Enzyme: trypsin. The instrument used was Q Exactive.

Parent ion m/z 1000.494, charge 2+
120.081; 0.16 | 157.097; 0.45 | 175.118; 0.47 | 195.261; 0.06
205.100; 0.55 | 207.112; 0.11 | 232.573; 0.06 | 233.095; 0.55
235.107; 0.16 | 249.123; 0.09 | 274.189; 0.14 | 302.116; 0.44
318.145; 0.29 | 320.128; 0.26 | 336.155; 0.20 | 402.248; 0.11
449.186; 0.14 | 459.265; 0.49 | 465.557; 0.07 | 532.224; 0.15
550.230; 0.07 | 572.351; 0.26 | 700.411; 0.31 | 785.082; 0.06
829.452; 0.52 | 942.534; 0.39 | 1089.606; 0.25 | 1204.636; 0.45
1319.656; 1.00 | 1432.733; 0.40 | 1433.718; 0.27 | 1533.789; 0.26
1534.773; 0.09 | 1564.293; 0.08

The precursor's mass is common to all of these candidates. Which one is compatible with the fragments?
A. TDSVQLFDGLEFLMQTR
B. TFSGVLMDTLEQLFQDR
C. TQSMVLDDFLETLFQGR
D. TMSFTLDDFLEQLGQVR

TMSFTLDDFLEQLGQVR (D). How many b and y ions does each candidate match? 1 for A, 3 for B, 1 for C and 15 for D.

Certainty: 0.99
Matched peaks: 120.081 [F immonium], 175.118 [y(1)], 205.100 [a(2)], 207.112 [int SF-CO], 233.095 [b(2)], 235.107 [int SF], 249.123 [int FT], 274.189 [y(2)], 302.116 [b(3)-H2O], 318.145 [int SFT-H2O], 320.128 [b(3)], 336.155 [int SFT], 402.248 [y(3)], 449.186 [b(4)-H2O], 459.265 [y(4)], 550.230 [b(5)-H2O], 572.351 [y(5)], 700.411 [y(6)], 829.452 [y(7)], 942.534 [y(8)], 1089.606 [y(9)], 1204.636 [y(10)], 1319.656 [y(11)], 1432.733 [y(12)], 1533.789 [y(13)]